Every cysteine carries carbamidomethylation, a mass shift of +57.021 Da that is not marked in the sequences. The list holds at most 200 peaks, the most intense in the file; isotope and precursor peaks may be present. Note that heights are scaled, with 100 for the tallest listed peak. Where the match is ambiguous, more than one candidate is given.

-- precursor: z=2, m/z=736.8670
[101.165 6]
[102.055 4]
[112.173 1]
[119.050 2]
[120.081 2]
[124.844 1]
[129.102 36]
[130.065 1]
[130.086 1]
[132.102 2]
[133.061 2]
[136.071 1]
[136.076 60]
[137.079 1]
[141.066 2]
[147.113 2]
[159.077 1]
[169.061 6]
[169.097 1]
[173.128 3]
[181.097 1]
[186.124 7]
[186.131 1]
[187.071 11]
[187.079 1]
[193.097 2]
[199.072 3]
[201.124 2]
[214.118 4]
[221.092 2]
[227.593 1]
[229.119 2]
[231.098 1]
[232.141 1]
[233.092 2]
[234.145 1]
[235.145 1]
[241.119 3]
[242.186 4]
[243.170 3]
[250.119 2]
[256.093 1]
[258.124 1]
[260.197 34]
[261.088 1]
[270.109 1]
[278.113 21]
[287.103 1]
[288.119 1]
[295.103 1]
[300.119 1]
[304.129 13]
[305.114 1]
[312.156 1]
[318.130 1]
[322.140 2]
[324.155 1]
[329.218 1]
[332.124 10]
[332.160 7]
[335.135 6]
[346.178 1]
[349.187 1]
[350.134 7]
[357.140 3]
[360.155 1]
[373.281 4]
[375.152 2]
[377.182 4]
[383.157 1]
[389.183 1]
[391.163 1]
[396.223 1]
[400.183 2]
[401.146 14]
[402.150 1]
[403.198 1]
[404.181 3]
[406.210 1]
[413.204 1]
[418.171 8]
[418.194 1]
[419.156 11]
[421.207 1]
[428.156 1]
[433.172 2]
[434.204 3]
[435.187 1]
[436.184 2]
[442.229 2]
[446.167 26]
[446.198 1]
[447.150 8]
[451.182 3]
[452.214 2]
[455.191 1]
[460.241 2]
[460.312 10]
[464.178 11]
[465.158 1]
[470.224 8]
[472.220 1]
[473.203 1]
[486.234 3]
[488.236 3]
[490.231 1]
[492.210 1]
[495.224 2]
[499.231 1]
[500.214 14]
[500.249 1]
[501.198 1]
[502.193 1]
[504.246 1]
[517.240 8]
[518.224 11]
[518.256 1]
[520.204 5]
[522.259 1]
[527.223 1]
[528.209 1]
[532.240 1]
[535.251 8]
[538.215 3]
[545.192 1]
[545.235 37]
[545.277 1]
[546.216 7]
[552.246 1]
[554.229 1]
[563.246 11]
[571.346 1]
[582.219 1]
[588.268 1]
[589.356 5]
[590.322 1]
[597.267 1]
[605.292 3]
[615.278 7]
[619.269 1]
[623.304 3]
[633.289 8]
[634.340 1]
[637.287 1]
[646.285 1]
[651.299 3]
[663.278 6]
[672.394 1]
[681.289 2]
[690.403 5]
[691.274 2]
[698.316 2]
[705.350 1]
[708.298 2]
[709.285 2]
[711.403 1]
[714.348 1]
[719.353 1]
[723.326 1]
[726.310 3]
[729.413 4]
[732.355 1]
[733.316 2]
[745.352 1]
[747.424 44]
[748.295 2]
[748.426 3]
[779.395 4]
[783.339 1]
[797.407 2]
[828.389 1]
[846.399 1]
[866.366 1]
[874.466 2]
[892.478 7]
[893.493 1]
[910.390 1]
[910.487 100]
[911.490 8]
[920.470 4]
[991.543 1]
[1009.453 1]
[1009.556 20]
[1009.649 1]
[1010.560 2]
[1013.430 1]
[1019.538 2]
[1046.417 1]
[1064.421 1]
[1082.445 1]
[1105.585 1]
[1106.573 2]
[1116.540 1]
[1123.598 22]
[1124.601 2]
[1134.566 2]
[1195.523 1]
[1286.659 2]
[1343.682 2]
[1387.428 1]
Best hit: EGYNVYGTESIKI
Confidence: firm, 99%
Next best: none close
Mods: none
Error: -0.0 ppm
Measured neutral mass: 1471.719 Da
Residues the ladder does not order: none
Peaks accounted for: 132.10 -> y1; 260.20 -> y2; 373.28 -> y3; 460.31 -> y4; 589.36 -> y5; 690.40 -> y6; 747.42 -> y7; 910.49 -> y8; 1009.56 -> y9; 1123.60 -> y10; 1286.66 -> y11; 1343.68 -> y12; 187.07 -> b2; 350.13 -> b3; 464.18 -> b4; 563.25 -> b5; 726.31 -> b6; 1013.43 -> b9; 242.19 -> y2-H2O; 243.17 -> y2-NH3; 571.35 -> y5-H2O; 672.39 -> y6-H2O; 729.41 -> y7-H2O; 892.48 -> y8-H2O; 991.54 -> y9-H2O; 1105.59 -> y10-H2O; 1106.57 -> y10-NH3; 169.06 -> b2-H2O; 332.12 -> b3-H2O; 446.17 -> b4-H2O; 447.15 -> b4-NH3; 545.24 -> b5-H2O; 546.22 -> b5-NH3; 708.30 -> b6-H2O; 709.29 -> b6-NH3; 866.37 -> b8-H2O; 1082.45 -> b10-H2O; 1195.52 -> b11-H2O; 102.06 -> a1; 159.08 -> a2; 322.14 -> a3; 436.18 -> a4; 535.25 -> a5; 698.32 -> a6; 173.13 -> int. SI-CO; 186.12 -> int. NV-CO; 193.10 -> int. GY-CO; 201.12 -> int. SI; 214.12 -> int. NV; 221.09 -> int. GY; 231.10 -> int. TE; 250.12 -> int. YN-CO; 270.11 -> int. GTE-H2O; 278.11 -> int. YN; 288.12 -> int. GTE; 300.12 -> int. TES-H2O; 318.13 -> int. TES; 329.22 -> int. SIK; 335.14 -> int. GYN; 375.15 -> int. GTES; 377.18 -> int. YNV; 421.21 -> int. VYGT; 434.20 -> int. GYNV; 451.18 -> int. YGTE; 136.08 -> imm Y; 137.08 -> imm Y 13C; 748.43 -> y7 13C; 911.49 -> y8 13C; 1010.56 -> y9 13C; 1124.60 -> y10 13C

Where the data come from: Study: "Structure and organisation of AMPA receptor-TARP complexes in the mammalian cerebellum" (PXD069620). This one is from Sus scrofa domesticus. Synaptosomes were solubilised in digitonin or LMNG, with optional anti-GluA2 pre-depletion, then GluA4 complexes were purified by nanobody. Eluates were reduced, alkylated and trypsin-digested, then desalted on stage tips. Nano-LC C18 Q Exactive Plus DDA top15; MaxQuant LFQ/iBAQ. Digestion: trypsin. MS2 spectra: HCD, acquired on Q Exactive Plus.